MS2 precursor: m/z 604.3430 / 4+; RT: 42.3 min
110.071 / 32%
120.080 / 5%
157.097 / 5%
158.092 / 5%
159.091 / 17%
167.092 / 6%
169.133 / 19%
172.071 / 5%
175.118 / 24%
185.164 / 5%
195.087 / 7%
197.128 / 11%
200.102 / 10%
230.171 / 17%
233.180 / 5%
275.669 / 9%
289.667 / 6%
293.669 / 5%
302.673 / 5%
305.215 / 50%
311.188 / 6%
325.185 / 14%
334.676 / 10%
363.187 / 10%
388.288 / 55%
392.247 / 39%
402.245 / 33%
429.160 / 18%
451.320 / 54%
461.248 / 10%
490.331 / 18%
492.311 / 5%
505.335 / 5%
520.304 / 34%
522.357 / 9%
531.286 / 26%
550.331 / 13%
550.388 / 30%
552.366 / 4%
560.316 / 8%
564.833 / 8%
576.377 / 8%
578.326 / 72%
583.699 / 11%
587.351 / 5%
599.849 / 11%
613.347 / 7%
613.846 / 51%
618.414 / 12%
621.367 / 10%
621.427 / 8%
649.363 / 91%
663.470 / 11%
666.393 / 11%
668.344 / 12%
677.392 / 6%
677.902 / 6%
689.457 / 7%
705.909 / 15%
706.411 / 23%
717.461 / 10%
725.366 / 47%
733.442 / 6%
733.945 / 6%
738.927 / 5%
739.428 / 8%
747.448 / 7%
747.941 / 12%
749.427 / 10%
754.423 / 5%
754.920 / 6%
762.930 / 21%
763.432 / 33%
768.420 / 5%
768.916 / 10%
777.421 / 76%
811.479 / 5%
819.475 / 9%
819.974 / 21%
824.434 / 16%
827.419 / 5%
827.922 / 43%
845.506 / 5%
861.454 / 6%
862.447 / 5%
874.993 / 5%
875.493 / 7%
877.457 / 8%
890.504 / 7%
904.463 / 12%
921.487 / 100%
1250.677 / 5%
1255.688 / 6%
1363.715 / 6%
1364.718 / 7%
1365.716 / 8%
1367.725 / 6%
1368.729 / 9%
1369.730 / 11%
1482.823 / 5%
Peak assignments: 175.118: y1, 402.245: y4, 531.286: y5, 668.344: y6, 334.676: y6²⁺, 725.366: y7, 363.187: y7²⁺, 824.434: y8, 921.487: y9, 461.248: y9²⁺, 677.392: y10²⁺, 705.909: y11²⁺, 762.930: y12²⁺, 819.475: y13²⁺, 392.247: b1, 578.326: b2, 649.363: b3, 777.421: b4, 890.504: b5, 845.506: b10²⁺, 158.092: y1-NH3, 904.463: y9-NH3, 754.423: y12-NH3²⁺, 874.993: y14-NH3²⁺, 560.316: b2-H2O, 738.927: b8-NH3²⁺, 550.331: a2, 621.367: a3, 749.427: a4, 157.097: internal VG, 167.092: internal GH-CO, 169.133: internal PV-CO, 172.071: internal NG, 195.087: internal GH, 197.128: internal PV, 200.102: internal AQ, 490.331: internal GK[TMTpro], 717.461: internal LNGK[TMTpro], 110.071: Imm-H, 159.091: Imm-W, 305.215: tag ion, 706.411: y11²⁺+i, 739.428: b8-NH3²⁺+i, 754.920: y12-NH3²⁺+i, 763.432: y12²⁺+i, 875.493: y14-NH3²⁺+i
Call: [TMTpro]-SWAQLNGK[TMTpro]PVGHEGGLR (prob. 99%)
PTMs: a TMTpro tag on the N-terminus and a TMTpro tag on K8; Molecular formula: C95[13C]14H174N28[15N]4O29; Precursor error: -1.9 ppm; Intensity explained: 60%; Bonds covered: 14 of 16; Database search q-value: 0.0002; Protein: Protein PRRC2B (PRRC2B, Q5JSZ5); Species: Homo sapiens; Order taken from the database: G14-L16

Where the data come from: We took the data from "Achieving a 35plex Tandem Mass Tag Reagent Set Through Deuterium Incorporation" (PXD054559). Sample origin: Homo sapiens. Sample conditions: material: cells. Proteins were cut into peptides with trypsin. Fragmentation method: HCD.